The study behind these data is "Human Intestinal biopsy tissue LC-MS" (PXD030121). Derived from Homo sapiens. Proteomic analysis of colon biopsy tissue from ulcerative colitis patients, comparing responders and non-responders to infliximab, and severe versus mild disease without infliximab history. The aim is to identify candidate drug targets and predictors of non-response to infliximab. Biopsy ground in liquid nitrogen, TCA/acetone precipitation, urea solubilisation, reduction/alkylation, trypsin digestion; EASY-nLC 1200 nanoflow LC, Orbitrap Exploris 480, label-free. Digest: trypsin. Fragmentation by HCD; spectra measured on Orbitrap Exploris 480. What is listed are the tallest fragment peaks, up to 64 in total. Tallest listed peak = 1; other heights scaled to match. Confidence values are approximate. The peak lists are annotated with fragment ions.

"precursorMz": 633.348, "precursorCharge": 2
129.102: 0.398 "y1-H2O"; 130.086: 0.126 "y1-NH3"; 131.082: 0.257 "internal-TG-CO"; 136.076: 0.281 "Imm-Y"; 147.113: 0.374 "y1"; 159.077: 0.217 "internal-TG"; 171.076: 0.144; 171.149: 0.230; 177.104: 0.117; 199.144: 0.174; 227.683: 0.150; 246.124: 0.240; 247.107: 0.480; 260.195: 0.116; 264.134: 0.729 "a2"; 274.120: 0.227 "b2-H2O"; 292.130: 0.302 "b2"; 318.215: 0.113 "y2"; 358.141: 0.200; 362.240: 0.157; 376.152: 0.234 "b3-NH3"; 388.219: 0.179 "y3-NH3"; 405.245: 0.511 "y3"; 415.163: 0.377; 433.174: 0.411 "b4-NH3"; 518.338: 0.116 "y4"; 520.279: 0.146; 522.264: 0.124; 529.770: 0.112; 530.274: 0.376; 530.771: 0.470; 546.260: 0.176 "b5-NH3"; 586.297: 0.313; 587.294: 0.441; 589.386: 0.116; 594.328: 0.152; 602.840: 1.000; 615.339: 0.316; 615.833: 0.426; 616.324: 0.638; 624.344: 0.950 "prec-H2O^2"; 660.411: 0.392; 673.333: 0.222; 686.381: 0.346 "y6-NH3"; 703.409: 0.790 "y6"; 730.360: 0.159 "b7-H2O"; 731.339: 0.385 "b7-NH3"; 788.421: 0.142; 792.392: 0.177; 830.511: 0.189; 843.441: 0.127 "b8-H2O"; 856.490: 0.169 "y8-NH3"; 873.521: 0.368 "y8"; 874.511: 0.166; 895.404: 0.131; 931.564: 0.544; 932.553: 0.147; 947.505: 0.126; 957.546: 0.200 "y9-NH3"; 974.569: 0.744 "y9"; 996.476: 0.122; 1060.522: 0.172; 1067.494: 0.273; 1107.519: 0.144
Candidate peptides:
1. QYTGINAISK[+43.0058]K	0.90
Explained intensity: 47% | Protein match: Actin-related protein 3 (ACTR3, P61158) | Organism: Homo sapiens | Neutral mass: 1264.681 Da | Order not shown by the fragments: Q1-Y2, G4-I5, N6-A7